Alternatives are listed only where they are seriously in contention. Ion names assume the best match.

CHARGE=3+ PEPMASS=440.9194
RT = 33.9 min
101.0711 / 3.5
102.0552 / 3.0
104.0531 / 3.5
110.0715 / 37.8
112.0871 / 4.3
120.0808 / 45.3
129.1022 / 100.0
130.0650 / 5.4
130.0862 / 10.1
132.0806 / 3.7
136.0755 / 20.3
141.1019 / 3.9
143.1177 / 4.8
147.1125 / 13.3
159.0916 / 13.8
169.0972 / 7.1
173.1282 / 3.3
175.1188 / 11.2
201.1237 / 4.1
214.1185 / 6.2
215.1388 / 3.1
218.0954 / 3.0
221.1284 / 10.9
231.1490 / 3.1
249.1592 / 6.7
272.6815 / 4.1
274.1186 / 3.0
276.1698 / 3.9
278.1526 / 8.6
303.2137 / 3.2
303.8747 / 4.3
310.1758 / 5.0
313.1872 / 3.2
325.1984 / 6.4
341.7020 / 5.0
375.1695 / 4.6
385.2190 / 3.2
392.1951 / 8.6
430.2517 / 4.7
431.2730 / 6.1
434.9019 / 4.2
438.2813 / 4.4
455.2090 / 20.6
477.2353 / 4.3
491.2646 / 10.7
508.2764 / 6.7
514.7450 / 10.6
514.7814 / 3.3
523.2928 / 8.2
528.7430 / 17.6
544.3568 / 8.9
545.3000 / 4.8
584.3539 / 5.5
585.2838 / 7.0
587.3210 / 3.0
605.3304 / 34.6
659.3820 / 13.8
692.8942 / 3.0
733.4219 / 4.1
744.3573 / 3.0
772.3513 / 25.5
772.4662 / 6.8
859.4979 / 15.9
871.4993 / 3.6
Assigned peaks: 101.0711 (Q immonium), 112.0871 (R-NH3 immonium), 120.0808 (F immonium), 159.0916 (W immonium), 175.1188 (y1), 272.6815 (y4(2+)), 276.1698 (b2), 303.2137 (y2), 430.2517 (y7(2+)), 431.2730 (y3), 514.7814 (y8-NH3(2+)), 523.2928 (y8(2+)), 544.3568 (y4), 659.3820 (y5), 772.4662 (y6), 859.4979 (y7)
Putative IDs:
  FKWSIDLQKR - confident, 99%
Share of listed intensity explained: 25% | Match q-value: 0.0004 | Organism: Homo sapiens | Neutral mass: 1319.736 Da | Residues the ladder does not order: F1-K2

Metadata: The specimen is from Homo sapiens. The peptides come from proteins digested with trypsin. How were the spectra acquired? On Q Exactive, using HCD.